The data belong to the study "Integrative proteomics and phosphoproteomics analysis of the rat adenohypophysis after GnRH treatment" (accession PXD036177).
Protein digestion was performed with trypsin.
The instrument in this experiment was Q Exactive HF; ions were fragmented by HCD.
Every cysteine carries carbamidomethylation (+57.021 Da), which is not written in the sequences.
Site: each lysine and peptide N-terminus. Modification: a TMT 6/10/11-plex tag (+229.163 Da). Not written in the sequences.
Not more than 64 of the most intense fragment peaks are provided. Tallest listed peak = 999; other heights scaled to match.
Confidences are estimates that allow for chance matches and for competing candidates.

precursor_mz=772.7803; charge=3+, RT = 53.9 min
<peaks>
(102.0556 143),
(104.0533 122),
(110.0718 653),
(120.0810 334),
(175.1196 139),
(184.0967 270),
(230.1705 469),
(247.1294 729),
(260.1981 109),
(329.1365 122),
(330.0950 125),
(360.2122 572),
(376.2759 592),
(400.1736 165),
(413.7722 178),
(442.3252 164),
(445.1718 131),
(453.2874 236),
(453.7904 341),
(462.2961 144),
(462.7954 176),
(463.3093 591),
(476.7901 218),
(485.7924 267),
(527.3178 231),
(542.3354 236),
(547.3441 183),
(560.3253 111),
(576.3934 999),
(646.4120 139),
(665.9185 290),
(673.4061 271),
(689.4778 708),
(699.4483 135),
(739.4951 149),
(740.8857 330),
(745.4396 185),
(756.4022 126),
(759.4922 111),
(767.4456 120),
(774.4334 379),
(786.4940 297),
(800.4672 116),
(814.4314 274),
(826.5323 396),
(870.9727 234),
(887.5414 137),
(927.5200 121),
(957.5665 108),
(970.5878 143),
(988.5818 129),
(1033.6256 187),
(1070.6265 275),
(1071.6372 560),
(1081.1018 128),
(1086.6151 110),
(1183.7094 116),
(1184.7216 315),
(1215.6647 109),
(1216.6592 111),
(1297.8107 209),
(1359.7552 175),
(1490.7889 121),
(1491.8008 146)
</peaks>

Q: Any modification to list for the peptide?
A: Nope.

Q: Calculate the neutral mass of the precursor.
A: First m/z − 1.00728, then × 3: 2315.319 Da.

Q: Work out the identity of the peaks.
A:
* 376.2759 = y1 +K
* 463.3093 = y2 +S
* 576.3934 = y3 +L
* 689.4778 = y4 +L
* 826.5323 = y5 +H
* 413.7722 = y5++
* 957.5665 = y6 +M
* 1086.6151 = y7 +E
* 1215.6647 = y8 +E
* 560.3253 = b4
* 673.4061 = b5 +L
* 786.4940 = b6 +L
* 887.5414 = b7 +T
* 988.5818 = b8 +T
* 1359.7552 = b11 +IEE
* 1490.7889 = b12 +M
* 814.4314 = b13++ +H
* 870.9727 = b14++ +L
* 927.5200 = b15++ +L
* 970.5878 = b8-H2O
* 102.0556 = Imm-E
* 104.0533 = Imm-M
* 110.0718 = Imm-H
* 230.1705 = whole tag
* 1216.6592 = y8 isotope
* 1491.8008 = b12 isotope

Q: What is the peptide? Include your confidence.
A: SAATLLTTIEEMHLLSK (confidence 99%)

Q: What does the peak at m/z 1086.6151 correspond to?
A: The peak at m/z 1086.6151 is assigned to y7, which represents the last 7 residues (EMHLLSK), charge 1+.

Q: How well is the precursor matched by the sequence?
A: m/z (calc) = 772.7798; error = +0.6 ppm.